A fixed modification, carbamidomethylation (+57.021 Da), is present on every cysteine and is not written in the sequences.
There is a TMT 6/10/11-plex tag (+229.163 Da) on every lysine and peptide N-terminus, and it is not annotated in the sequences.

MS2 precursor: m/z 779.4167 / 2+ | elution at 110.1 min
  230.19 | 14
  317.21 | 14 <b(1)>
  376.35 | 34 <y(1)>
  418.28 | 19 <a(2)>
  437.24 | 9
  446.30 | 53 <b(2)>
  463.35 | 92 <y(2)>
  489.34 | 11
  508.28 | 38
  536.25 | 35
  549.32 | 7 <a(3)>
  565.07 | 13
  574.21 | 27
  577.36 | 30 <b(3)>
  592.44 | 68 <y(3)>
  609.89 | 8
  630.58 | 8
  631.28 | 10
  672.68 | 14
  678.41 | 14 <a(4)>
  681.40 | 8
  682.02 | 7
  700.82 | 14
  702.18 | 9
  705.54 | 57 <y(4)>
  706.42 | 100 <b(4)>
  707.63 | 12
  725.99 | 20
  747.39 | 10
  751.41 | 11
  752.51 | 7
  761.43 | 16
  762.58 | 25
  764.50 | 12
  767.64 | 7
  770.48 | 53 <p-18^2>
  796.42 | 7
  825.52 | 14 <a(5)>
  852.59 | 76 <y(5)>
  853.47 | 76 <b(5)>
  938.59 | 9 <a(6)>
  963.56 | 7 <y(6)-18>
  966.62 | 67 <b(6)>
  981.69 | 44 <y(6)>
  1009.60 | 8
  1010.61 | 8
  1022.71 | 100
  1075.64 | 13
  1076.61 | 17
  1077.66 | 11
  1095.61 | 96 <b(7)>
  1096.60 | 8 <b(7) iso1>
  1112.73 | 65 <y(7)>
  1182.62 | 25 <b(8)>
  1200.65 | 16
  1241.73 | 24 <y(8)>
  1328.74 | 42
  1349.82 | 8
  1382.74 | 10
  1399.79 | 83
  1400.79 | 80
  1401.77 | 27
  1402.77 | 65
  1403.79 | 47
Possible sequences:
1. SEMEFIESK (0.99)
Modifications: only the fixed ones | Calculated monoisotopic mass: 1556.8162 Da | Explained intensity: 54% | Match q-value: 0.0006 | Protein: Nuclear receptor corepressor 2 (NCOR2, Q9Y618) | Protein's organism: Homo sapiens | Observed mass: 1556.819 Da

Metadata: The origin of the sample is Homo sapiens. Experimental condition: run type: fraction series; strain: Jurkat; material: cells; health: T-cell acute lymphoblastic leukemia cell line; time: 4 hours; tmt channels: vehicle (DMSO) x3, ALV1 1 µM, ALV2 1 µM; fraction: 13. The proteins were cleaved with trypsin. Acquisition details: instrument Orbitrap Fusion Lumos, fragmentation CID. Low-resolution MS/MS; allow 0.5 m/z on fragment masses.